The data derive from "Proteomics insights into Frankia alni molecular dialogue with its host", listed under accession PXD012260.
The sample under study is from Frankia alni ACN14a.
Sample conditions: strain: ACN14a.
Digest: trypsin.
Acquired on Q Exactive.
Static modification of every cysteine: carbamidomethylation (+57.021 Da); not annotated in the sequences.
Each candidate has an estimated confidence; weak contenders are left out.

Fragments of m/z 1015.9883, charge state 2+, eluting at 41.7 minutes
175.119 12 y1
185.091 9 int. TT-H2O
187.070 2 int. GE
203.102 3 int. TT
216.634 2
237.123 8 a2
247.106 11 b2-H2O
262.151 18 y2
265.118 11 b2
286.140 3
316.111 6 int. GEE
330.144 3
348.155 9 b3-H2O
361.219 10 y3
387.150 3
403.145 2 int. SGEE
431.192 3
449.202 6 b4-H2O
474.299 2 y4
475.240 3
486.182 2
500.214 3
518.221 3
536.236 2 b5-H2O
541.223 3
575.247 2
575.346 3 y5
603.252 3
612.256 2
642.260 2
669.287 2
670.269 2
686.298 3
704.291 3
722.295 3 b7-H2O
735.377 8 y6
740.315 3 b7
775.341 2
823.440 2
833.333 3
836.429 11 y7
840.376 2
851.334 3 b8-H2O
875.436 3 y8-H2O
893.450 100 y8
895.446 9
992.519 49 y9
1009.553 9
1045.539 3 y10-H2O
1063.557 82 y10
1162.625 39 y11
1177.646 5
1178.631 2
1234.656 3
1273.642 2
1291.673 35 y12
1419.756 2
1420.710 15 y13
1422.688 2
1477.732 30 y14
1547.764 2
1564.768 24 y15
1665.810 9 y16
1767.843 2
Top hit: YTTTSGEEVAVGTCTLVSR, 99%
Chemical formula: C84H139N23O33S
Theoretical neutral mass: 2029.9626 Da
Error: -0.3 ppm
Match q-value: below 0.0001
Protein match: FAS1-like dehydratase domain-containing protein (FRAAL1060, Q0RRU0)
Protein positions: 120-138
Species: Frankia alni
Neutral mass: 2029.962 Da
Order taken from the database: Y1-T2